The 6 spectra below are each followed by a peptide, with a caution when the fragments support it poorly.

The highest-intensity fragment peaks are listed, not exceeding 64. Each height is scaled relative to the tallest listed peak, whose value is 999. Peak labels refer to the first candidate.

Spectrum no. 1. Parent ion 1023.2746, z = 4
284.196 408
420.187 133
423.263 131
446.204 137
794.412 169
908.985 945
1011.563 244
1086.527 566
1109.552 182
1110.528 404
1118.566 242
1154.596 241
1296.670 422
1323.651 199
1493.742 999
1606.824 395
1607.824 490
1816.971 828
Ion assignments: no ion series assigned
What it could be: not identified
Measured neutral mass: 4089.069 Da

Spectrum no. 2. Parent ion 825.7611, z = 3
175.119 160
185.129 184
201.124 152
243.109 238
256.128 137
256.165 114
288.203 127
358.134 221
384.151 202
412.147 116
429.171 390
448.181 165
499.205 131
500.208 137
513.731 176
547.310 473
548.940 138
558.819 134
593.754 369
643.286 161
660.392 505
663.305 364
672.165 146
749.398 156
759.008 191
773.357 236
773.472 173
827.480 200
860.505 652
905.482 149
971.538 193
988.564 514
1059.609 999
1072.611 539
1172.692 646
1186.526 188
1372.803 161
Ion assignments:
- y5, 547.310
- y6 +I, 660.392
- y7 +I, 773.472
- y8 +S, 860.505
- y9 +Q, 988.564
- y10 +A, 1059.609
- y11 +L, 1172.692
- y13 +TV, 1372.803
- b2 +(+57.02)-AN, 243.109
- b3 +D, 358.134
- b4 +A, 429.171
- b5 +A, 500.208
- y9-NH3, 971.538
- b4-NH3, 412.147
- internal LA, 185.129
- internal TV, 201.124
What it could be:
1. (+57.02)-ANDAAGDGTTTATVLAQSIITEGLK | 0.70
Measured neutral mass: 2474.261 Da

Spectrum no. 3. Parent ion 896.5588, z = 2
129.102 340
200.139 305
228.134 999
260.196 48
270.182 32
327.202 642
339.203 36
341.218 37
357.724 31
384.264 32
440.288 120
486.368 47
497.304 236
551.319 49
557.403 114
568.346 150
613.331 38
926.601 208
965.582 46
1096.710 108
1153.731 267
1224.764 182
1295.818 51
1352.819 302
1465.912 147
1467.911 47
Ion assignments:
- y2 +LK, 260.196
- y4 +LL, 486.368
- y5 +A, 557.403
- y9, 926.601
- y11 +GI, 1096.710
- y12 +G, 1153.731
- y13 +A, 1224.764
- y14 +A, 1295.818
- y15 +G, 1352.819
- y16 +L, 1465.912
- b2 +(+57.02)-VA, 228.134
- b3 +V, 327.202
- b4 +L, 440.288
- b5 +G, 497.304
- b6 +A, 568.346
- a1, 129.102
- a2, 200.139
- internal VLG, 270.182
- internal AVLG, 341.218
What it could be:
1. (+57.02)-VAVLGAAGGIGQALALLLK | 0.70
Measured neutral mass: 1791.103 Da

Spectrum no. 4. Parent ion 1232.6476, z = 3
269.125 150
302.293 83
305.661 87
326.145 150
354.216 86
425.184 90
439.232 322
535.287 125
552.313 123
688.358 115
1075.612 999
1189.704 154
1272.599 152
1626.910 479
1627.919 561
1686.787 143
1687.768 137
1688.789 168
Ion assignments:
- y10, 1075.612
- y15, 1626.910
- b3 +YFN, 425.184
- b12, 1272.599
- b16, 1686.787
- internal PNG, 269.125
- internal PNN, 326.145
- internal IPNN, 439.232
- internal PNNLL, 552.313
- y15 iso1, 1627.919
What it could be:
1. YFNPVGAHESGLIGEDPNGIPNNLLPYISQVAIGK picked at isotope +2 | 0.45
2. YFNPVGAHESGLIGEDPN(+0.98)GIPNNLLPYISQVAIGK picked at isotope +1 | 0.10
Either deamidation, or the instrument picked a heavier isotope.
Measured neutral mass: 3694.921 Da (M+2 peak)

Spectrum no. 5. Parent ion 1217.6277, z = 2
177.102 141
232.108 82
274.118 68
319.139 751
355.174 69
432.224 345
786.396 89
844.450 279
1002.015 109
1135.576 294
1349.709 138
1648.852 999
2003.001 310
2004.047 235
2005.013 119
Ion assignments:
- y7, 844.450
- y10 +GSF, 1135.576
- y12 +TI, 1349.709
- y15 +PTT, 1648.852
- y18 +PAW, 2003.001
- y18^2, 1002.015
- b2 +(+57.02)-FN, 319.139
- b3 +L, 432.224
- b6 +PAW, 786.396
- a1, 177.102
- internal PAW, 355.174
What it could be:
1. (+57.02)-FNLPAWPTTTIGSFPQTTEIR | 0.40
Measured neutral mass: 2433.241 Da

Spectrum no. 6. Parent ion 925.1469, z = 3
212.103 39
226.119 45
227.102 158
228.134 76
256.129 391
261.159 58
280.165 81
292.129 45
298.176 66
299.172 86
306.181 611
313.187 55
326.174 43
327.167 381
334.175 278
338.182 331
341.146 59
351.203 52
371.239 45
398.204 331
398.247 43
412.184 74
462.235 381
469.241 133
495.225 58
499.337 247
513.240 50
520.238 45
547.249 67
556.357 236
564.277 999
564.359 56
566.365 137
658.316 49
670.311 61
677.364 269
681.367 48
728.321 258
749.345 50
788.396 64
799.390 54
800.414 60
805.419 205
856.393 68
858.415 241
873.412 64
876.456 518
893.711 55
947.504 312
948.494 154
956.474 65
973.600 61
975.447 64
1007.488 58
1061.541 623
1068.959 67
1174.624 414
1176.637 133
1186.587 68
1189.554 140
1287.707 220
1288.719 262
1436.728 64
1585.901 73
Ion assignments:
- y2 +YR, 338.182
- y4 +PE, 564.277
- y5 +I, 677.364
- y6 +Q, 805.419
- y7 +A, 876.456
- y8 +A, 947.504
- y9 +N, 1061.541
- y10 +L, 1174.624
- y11 +I, 1287.707
- b2 +(+57.02)-LY, 334.175
- b3 +Q, 462.235
- b7, 873.412
- b10 +TTN, 1189.554
- y4-NH3, 547.249
- y6-NH3, 788.396
- b7-NH3, 856.393
- a2, 306.181
- internal NP, 212.103
- internal QP, 226.119
- internal PE, 227.102
- internal LN, 228.134
- internal PSL-H2O, 280.165
- internal YQ, 292.129
- internal PSL, 298.176
- internal LNA, 299.172
- internal AQI, 313.187
- internal PQD, 341.146
- internal PQDA, 412.184
- y11 iso1, 1288.719
What it could be:
1. (+57.02)-LYQPQDATTNPSLILNAAQIPEYR | 0.70
Measured neutral mass: 2772.419 Da

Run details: Proteins were subjected to digestion with trypsin. Data were collected with HCD fragmentation on Q Exactive HF.